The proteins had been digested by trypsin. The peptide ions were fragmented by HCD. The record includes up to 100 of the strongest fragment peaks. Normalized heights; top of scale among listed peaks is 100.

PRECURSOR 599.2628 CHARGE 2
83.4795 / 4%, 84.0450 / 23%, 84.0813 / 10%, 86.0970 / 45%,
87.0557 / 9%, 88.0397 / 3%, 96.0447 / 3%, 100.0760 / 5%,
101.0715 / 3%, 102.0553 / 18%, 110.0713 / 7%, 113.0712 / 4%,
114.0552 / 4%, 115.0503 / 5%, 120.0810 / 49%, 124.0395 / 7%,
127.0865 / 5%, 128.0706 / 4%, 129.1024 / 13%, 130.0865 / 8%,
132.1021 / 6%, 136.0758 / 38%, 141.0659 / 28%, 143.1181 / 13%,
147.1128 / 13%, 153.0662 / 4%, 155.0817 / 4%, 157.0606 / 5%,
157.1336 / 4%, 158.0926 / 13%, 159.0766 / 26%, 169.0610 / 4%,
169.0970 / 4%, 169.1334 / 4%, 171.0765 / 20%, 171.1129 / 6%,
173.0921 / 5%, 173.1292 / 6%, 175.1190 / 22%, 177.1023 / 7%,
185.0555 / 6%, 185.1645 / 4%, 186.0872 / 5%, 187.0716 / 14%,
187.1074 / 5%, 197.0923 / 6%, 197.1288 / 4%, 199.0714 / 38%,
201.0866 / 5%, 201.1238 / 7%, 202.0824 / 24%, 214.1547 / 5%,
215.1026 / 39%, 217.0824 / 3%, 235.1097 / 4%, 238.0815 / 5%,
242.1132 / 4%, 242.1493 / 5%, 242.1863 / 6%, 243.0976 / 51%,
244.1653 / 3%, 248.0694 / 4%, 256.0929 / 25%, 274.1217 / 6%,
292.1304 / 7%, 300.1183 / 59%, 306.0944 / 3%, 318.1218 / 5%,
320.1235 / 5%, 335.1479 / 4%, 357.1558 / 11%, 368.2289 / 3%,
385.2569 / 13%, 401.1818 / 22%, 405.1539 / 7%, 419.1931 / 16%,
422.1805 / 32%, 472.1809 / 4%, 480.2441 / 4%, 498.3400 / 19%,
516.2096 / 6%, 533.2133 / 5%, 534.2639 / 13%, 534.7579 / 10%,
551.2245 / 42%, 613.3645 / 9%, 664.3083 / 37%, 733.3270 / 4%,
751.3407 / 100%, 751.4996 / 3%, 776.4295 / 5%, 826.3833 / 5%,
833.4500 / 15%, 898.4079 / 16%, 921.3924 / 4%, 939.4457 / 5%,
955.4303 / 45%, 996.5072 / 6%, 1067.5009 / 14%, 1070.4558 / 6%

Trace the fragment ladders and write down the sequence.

Precursor m/z 599.2628 at 2+ works out to 1196.511 Da neutral mass.

Reading from the C-terminal end, the y series starts at water plus a proton (19.018):
y1 175.1190: +156.1012 = R
y2 335.1479: +160.0289 = C(+57.02)
y4 551.2245: +216.0766 = a gap, perhaps D + T, or E + S
y5 664.3083: +113.0838 = L/I
y6 751.3407: +87.0324 = S
y7 898.4079: +147.0672 = F
y8 955.4303: +57.0224 = G
y9 1070.4558: +115.0255 = D
The whole peptide (MH+) lies 127.06 above the last y ion, matching T with the terminal +26.02

b series, N-terminal residue first, counted from a proton (1.007):
b1 128.0706: +127.0633 = T with the terminal +26.02
b2 243.0976: +115.0270 = D
b3 300.1183: +57.0207 = G

Partial sequence: (+26.02)-TDGFSL{216.0766}C(+57.02)R. L stands for leucine or isoleucine, which have the same mass.

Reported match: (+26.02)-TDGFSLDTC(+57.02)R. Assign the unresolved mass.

Gap 216.0766 -> DT (216.075)
Calculated mass 1196.513 Da; observed 1196.511 Da.

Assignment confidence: 85%
Ion assignments: 86.10: immonium L/I; 88.04: immonium D; 100.08: a1; 120.08: immonium F; 128.07: b1; 158.09: y1-NH3; 173.13: int(SL-CO); 175.12: y1; 199.07: int(DT-H2O); 201.12: int(SL); 215.10: a2; 217.08: int(DT); 235.11: int(FS); 243.10: b2; 292.13: int(GFS); 300.12: b3; 318.12: y2-NH3; 320.12: int(DGF); 335.15: y2; 516.21: b5-H2O; 533.21: y4-H2O; 551.22: y4; 664.31: y5; 733.33: y6-H2O; 751.34: y6; 898.41: y7; 955.43: y8; 1070.46: y9